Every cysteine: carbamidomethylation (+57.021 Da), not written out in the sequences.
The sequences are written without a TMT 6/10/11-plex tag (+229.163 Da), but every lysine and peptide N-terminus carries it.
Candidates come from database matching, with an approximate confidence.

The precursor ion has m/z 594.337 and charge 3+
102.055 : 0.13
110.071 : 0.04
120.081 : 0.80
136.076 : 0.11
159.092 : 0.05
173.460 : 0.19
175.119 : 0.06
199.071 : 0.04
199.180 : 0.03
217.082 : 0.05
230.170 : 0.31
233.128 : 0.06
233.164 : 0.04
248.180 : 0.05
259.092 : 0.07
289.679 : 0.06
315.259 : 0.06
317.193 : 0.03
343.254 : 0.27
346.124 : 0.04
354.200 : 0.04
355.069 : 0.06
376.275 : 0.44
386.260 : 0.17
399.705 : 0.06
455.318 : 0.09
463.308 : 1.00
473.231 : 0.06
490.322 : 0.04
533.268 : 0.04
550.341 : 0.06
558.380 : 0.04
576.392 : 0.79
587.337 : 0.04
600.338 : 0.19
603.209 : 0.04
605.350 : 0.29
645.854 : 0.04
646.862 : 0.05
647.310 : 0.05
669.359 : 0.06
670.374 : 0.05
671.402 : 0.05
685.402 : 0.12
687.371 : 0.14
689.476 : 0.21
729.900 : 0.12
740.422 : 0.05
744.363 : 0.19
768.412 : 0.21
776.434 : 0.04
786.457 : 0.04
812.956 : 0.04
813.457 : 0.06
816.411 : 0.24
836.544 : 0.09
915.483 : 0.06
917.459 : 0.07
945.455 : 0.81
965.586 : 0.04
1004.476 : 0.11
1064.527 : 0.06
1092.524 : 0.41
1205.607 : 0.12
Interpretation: IPCSEEFLLSK (99%)
Mods: only the fixed ones
Formula: C75[13C]8H135N15[15N]2O23S
Share of listed intensity explained: 69%
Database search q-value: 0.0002
Precursor neutral mass: 1779.989 Da
Stretches of unproven order: P2-C3
Peak assignments:
immonium E	102.055
immonium F	120.081
internal-SE-H2O	199.071
internal-SE	217.082
whole tag	230.170
internal-EE	259.092
a1	315.259
b1	343.254
internal-SEE	346.124
y1	376.275
y2	463.308
y3-H2O	558.380
y3	576.392
b3	600.338
internal-PCSEE	603.209
b4-H2O	669.359
b4	687.371
y4	689.476
b5	816.411
y5	836.544
a6	917.459
b6	945.455
y6	965.586
a7	1064.527
b7	1092.524
b8	1205.607

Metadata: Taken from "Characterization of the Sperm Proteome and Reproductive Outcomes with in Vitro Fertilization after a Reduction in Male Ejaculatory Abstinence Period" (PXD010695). Organism(s): Homo sapiens. Conditions of this sample: material: sperm from semen; clinical group: normal. The proteins underwent trypsin digestion. The mass spectrometer used was Orbitrap Fusion, with HCD as the fragmentation method.